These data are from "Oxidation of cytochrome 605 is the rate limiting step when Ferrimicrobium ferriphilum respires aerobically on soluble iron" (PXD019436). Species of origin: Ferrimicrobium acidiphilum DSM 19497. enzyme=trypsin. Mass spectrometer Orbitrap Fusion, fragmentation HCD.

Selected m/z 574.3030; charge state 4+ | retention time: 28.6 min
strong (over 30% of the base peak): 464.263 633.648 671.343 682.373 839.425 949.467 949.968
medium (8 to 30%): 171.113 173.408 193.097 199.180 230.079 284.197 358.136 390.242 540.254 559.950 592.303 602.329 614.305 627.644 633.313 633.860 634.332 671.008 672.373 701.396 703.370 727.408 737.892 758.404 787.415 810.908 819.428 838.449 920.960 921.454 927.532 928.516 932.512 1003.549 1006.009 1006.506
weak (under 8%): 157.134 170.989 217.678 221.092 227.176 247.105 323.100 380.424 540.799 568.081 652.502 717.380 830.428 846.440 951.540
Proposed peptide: VAIIGYGSQGHAHALNLSDSGVK 99%
Theoretical neutral mass: 2293.1815 Da
Cleavages seen: 12 of 22
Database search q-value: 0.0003
Protein: Ketol-acid reductoisomerase (NADP(+)) (ilvC, A0A0D8FW30)
Species: Ferrimicrobium acidiphilum
Order not fixed by the main ion series: V1-A2, S8-Q9, G10-H13, N16-L17, S18-D19, S20-K23
Peak labels: 390.242 y4, 592.303 y6, 819.428 y8, 932.512 y9, 1003.549 y10, 703.370 y14^2, 810.908 y16^2, 839.425 y17^2, 559.950 y17^3, 920.960 y18^2, 614.305 y18^3, 949.467 y19^2, 633.313 y19^3, 1006.009 y20^2, 671.008 y20^3, 171.113 b2, 284.197 b3, 830.428 y17-H2O^2, 633.648 y19^3 iso1, 671.343 y20^3 iso1, 921.454 y18^2 iso1, 949.968 y19^2 iso1, 1006.506 y20^2 iso1